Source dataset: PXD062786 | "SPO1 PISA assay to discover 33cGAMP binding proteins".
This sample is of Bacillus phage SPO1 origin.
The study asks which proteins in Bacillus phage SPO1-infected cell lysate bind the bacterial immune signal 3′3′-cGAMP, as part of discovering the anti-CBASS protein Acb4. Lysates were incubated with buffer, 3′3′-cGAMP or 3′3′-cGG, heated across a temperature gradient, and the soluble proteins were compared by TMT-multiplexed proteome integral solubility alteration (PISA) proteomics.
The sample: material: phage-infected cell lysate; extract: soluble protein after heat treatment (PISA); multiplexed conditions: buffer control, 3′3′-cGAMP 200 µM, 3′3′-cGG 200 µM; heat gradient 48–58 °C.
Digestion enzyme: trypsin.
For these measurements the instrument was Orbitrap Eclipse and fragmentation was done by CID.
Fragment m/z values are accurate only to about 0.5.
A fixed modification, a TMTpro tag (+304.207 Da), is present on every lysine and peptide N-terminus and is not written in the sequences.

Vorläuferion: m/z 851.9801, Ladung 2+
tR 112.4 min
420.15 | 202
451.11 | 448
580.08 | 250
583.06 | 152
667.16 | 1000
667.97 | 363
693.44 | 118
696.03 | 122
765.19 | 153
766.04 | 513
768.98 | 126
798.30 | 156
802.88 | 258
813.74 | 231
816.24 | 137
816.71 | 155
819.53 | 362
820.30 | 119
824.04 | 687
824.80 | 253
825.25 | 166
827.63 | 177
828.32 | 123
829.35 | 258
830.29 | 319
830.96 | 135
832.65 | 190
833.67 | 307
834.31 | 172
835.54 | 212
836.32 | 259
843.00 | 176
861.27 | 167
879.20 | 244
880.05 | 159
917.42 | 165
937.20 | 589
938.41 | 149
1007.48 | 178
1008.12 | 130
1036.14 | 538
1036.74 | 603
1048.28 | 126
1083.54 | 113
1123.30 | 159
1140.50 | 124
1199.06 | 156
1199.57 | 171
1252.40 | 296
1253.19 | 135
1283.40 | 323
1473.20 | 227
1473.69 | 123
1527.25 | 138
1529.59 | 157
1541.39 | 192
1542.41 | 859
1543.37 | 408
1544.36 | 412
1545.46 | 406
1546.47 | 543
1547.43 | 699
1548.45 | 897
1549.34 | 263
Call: DM[Dioxidation]LQLVSEK
Confidence: 0.90
Elemental formula: C61[13C]14H129N13[15N]4O24S; Calculated monoisotopic mass: 1701.9468 Da; Error: -0.7 ppm; Explained intensity: 36%; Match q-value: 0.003; Taxon: Bacillus phage; Observed mass: 1701.946 Da; Order not fixed by the main ion series: none
Peak assignments:
  451.11 y1
  580.08 y2
  667.16 y3
  766.04 y4
  879.20 y5
  1007.48 y6
  1283.40 y8
  420.15 b1
  583.06 b2
  696.03 b3
  824.04 b4
  937.20 b5
  1036.14 b6
  1123.30 b7
  1252.40 b8
  861.27 y5-H2O
  843.00 precursor-H2O^2+
  667.97 y3 iso1
  880.05 y5 iso1